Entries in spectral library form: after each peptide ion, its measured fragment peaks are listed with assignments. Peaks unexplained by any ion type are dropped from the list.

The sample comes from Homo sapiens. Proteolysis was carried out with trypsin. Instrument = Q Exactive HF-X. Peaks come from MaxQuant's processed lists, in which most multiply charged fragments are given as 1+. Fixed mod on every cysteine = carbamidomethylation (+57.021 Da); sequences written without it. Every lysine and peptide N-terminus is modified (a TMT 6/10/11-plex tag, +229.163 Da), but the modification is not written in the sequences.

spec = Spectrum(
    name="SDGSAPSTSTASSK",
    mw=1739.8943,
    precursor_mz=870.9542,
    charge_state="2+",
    mz=np.array([230.170, 289.207, 317.203, 376.276, 432.229, 463.307, 489.251, 548.287, 550.341, 576.283, 619.324, 621.378, 629.309, 647.321, 722.425, 809.458, 910.504, 932.453, 997.537, 1019.483, 1094.590, 1120.533, 1165.627, 1191.572, 1278.601, 1309.676, 1740.903]),
    i=np.array([15, 1, 2, 4, 15, 3, 3, 3, 6, 10, 5, 4, 1, 12, 3, 2, 2, 1, 2, 1, 17, 1, 2, 1, 2, 6, 100]),
    annotation=["whole tag", "a1", "b1", "y1", "b2", "y2", "b3", "a4", "y3", "b4", "a5", "y4", "b5-H2O", "b5", "y5", "y6", "y7", "b8", "y8", "b9", "y9", "b10", "y10", "b11", "b12", "y12", "p"]
)
Conf.: very strong, 99%

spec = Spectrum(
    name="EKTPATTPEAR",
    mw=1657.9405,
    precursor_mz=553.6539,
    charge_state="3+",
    mz=np.array([112.087, 158.092, 175.119, 229.129, 230.170, 246.156, 331.218, 359.212, 455.224, 472.251, 688.474, 716.470, 745.383, 789.522, 817.517, 842.434, 985.607, 1068.643, 1086.657, 1159.708, 1187.703]),
    i=np.array([7, 15, 89, 10, 56, 100, 5, 7, 11, 14, 16, 12, 42, 27, 39, 13, 27, 13, 32, 7, 45]),
    annotation=["immonium R-NH3", "y1-NH3", "y1", "y2-NH3", "whole tag", "y2", "a1", "b1", "y4-NH3", "y4", "a2", "b2", "y7", "a3", "b3", "y8", "b5", "b6-H2O", "b6", "a7", "b7"]
)
Conf.: very strong, 99%